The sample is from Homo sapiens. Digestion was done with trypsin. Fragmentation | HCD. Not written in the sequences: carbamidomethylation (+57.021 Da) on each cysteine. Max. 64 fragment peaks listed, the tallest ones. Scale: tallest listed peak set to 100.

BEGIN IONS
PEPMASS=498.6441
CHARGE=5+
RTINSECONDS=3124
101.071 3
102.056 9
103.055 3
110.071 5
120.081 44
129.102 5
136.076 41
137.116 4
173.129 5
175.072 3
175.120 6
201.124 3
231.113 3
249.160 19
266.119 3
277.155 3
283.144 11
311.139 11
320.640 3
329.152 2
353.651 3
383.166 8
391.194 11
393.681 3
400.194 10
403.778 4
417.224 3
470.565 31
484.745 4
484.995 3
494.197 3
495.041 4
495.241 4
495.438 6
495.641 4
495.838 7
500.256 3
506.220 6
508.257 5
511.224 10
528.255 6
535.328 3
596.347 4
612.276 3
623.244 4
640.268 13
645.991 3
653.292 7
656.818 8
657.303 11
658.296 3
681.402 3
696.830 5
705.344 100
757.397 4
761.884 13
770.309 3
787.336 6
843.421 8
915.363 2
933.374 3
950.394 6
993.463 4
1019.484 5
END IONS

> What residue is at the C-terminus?
R = arginine.

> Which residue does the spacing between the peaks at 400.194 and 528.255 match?
The gap is 128.061, which matches glutamine (Q), residue mass 128.059.

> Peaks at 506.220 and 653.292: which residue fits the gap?
The distance between the peaks is 147.072, which fits the residue mass of phenylalanine (F), 147.068.

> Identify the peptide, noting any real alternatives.
QRDQEFYIPYRPKDFDSER 0.99

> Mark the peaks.
101.071 [a1] | 102.056 [imm E] | 120.081 [imm F] | 136.076 [imm Y] | 175.120 [y1] | 249.160 [internal YI-CO] | 277.155 [internal YI] | 283.144 [internal FY-CO] | 311.139 [internal FY] | 320.640 [b5-NH3 2+] | 329.152 [b5 2+] | 383.166 [b3-NH3] | 391.194 [y3] | 393.681 [b6-H2O 2+] | 400.194 [b3] | 417.224 [internal PYR] | 470.565 [y11 3+] | 495.041 [prec-H2O 5+] | 495.241 [prec-NH3 5+] | 495.438 [prec-NH3 5+ 13C] | 495.641 [prec-NH3 5+ 13C2] | 495.838 [prec-NH3 5+ 13C3] | 500.256 [a4] | 506.220 [y4] | 508.257 [y12 3+] | 511.224 [b4-NH3] | 528.255 [b4] | 640.268 [b5-NH3] | 653.292 [y5] | 656.818 [y10 2+] | 696.830 [y11-NH3 2+] | 705.344 [y11 2+] | 757.397 [internal PYRPKD] | 761.884 [y12 2+] | 787.336 [b6-NH3] | 843.421 [y13 2+] | 950.394 [b7-NH3] | 993.463 [y8]

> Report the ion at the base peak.
At m/z 705.344 the ion is y11 2+, which denotes the last 11 residues (PYRPKDFDSER), charge 2+.